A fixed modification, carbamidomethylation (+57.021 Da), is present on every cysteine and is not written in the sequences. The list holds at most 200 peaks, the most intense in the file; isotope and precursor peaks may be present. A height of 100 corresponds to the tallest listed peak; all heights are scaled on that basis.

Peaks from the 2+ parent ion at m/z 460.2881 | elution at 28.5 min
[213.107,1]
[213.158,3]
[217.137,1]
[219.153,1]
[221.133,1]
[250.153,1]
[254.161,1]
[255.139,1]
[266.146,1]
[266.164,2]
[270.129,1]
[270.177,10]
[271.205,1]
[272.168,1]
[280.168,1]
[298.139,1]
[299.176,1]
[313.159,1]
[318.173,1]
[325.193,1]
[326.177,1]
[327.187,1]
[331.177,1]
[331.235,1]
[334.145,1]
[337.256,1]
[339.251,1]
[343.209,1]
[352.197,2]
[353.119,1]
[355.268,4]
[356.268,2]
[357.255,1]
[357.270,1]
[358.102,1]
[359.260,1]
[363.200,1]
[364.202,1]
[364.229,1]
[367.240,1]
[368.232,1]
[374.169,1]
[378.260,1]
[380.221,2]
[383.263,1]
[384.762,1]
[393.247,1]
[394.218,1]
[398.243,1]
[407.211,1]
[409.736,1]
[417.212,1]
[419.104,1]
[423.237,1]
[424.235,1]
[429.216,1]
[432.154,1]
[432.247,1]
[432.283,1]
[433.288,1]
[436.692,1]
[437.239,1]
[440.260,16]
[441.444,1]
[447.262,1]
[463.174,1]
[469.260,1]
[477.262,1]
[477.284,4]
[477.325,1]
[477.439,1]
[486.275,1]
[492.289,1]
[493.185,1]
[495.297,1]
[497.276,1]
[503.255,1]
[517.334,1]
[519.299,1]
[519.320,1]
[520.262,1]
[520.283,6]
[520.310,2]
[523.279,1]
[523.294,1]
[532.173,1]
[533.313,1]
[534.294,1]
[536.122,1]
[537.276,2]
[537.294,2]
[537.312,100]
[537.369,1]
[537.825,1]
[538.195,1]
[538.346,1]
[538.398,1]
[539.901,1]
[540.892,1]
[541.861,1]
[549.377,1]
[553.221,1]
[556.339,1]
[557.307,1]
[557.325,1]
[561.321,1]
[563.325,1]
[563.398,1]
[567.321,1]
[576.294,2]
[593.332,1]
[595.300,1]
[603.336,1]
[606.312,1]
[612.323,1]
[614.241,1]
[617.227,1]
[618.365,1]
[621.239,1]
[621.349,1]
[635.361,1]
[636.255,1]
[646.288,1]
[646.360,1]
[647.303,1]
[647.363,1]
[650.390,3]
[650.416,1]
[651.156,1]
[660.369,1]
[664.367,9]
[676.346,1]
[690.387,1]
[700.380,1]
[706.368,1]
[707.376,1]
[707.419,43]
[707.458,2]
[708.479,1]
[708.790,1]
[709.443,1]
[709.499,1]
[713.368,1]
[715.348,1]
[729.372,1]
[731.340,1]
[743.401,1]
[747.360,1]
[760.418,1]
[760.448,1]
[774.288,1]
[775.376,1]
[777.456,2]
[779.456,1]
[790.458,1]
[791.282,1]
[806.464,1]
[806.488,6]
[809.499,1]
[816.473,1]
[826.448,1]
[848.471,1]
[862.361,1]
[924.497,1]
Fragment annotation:
mz,ion
272.168,y2 +PR
343.209,y3 +A
440.260,y4 +P
537.312,y5 +P
650.390,y6 +I
707.419,y7 +G
806.488,y8 +V
213.158,b2 +LV
270.177,b3 +G
383.263,b4 +I
254.161,y2-H2O
326.177,y3-NH3
423.237,y4-NH3
520.283,y5-NH3
690.387,y7-NH3
355.268,a4
266.146,internal PPA
363.200,internal PPAP
356.268,a4 iso1
357.270,a4 iso2
Best match: LVGIPPAPR, probability 99%
Modifications: none
Calculated mass: 918.5651 Da
Error: -3.7 ppm
Share of listed intensity explained: 62%
Protein: Chaperone protein DnaK (dnaK, P20442)
Location: 454-462
Organism: Caulobacter vibrioides

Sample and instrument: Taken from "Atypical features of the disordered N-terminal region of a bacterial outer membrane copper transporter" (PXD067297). The sample analysed here came from Caulobacter vibrioides NA1000. Sample details: strain: NA1000; medium: PYE. The enzyme used for digestion was trypsin. MS/MS acquired on timsTOF Pro.